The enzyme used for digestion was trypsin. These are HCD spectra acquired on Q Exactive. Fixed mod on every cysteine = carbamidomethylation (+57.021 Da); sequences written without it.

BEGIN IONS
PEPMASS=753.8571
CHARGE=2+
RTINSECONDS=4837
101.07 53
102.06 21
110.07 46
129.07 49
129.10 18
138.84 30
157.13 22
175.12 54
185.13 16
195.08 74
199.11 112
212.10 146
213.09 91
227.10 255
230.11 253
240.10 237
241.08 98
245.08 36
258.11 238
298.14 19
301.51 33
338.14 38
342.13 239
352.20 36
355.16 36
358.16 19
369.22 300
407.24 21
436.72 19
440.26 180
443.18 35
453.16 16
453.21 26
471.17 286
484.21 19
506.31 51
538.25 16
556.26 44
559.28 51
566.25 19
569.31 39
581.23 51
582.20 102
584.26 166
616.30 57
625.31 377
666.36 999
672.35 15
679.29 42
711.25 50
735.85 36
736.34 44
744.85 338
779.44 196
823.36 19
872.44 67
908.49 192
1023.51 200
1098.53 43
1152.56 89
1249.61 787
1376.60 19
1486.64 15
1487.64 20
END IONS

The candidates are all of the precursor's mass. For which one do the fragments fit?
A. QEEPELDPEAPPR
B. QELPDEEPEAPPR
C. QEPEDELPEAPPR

The answer is QEPEDELPEAPPR, option C.

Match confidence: 99%
Fragment ions:
666.36: y(6)
1249.61: y(11)
625.31: y(11)²⁺
744.85: p-H2O²⁺
369.22: y(3)
471.17: int(EPED)
227.10: int(EP)
230.11: a(2)
342.13: int(PED)
258.11: b(2)
240.10: b(2)-H2O
1023.51: y(9)
779.44: y(7)
908.49: y(8)
440.26: y(4)
584.26: int(PEDEL)
199.11: int(EP-CO)
582.20: b(5)-NH3
241.08: b(2)-NH3
1152.56: y(10)
616.30: y(11)-H2O²⁺
175.12: y(1)
101.07: a(1)
711.25: b(6)-NH3
569.31: y(5)
338.14: b(3)-NH3
355.16: b(3)
245.08: int(ED)
352.20: y(3)-NH3
102.06: Imm-E
484.21: b(4)
298.14: int(PEA)
358.16: int(DEL)